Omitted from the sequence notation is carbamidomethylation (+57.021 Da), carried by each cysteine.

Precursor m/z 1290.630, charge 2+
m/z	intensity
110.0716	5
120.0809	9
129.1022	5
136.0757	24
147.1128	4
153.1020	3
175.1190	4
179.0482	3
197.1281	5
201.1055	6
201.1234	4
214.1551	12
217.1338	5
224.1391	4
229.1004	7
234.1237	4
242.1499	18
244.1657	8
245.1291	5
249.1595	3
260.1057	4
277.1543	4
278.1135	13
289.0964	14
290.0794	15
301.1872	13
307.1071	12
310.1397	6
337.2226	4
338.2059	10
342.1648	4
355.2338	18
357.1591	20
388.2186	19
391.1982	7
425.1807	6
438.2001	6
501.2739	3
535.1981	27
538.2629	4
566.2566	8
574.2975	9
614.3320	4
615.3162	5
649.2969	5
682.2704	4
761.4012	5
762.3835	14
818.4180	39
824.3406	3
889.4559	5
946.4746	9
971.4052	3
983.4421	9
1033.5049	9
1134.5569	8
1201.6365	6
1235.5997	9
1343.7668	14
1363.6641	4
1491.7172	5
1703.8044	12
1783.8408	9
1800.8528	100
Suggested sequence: QLLYNFPPDQQTTSGAPFWSGPK isolated at M+1 (0.90)
Mods: none
Theoretical neutral mass: 2578.2492 Da
Bonds covered: 17 of 22
Observed mass: 2579.245 Da (M+1 peak)
Stretches of unproven order: Q1-L2, Y4-F6, P8-D9, P17-F18
Peak identities:
110.0716	5	?
120.0809	9	Imm-F
129.1022	5	y1-H2O
136.0757	24	Imm-Y
147.1128	4	y1
153.1020	3	?
175.1190	4	?
179.0482	3	?
197.1281	5	?
201.1055	6	?
201.1234	4	?
214.1551	12	a2
217.1338	5	internal FP-CO
224.1391	4	b2-H2O
229.1004	7	?
234.1237	4	?
242.1499	18	b2
244.1657	8	y2
245.1291	5	internal FP
249.1595	3	internal LY-CO
260.1057	4	?
277.1543	4	internal LY
278.1135	13	internal YN
289.0964	14	?
290.0794	15	?
301.1872	13	y3
307.1071	12	?
310.1397	6	internal PPD
337.2226	4	b3-H2O
338.2059	10	b3-NH3
342.1648	4	?
355.2338	18	b3
357.1591	20	?
388.2186	19	y4
391.1982	7	internal LYN
425.1807	6	internal YNF
438.2001	6	internal PPDQ
501.2739	3	b4-NH3
535.1981	27	?
538.2629	4	internal LYNF
566.2566	8	internal PPDQQ
574.2975	9	y5
614.3320	4	b5-H2O
615.3162	5	b5-NH3
649.2969	5	?
682.2704	4	?
761.4012	5	b6-H2O
762.3835	14	b6-NH3
818.4180	39	y7
824.3406	3	?
889.4559	5	y8
946.4746	9	y9
971.4052	3	?
983.4421	9	?
1033.5049	9	y10
1134.5569	8	y11
1201.6365	6	?
1235.5997	9	y12
1343.7668	14	?
1363.6641	4	y13
1491.7172	5	y14
1703.8044	12	y16
1783.8408	9	y17-NH3
1800.8528	100	y17

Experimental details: The study covers Spodoptera frugiperda and Trichoplusia ni. Sample details: strain: Sf21; material: cells; extract: tryptic peptides, high pH reversed-phase prefractionated; method: MaxQuant Andromeda peak list, HCD FTMS. Protease for the digest: trypsin. The software merged each recognised isotope cluster into one peak at charge 1.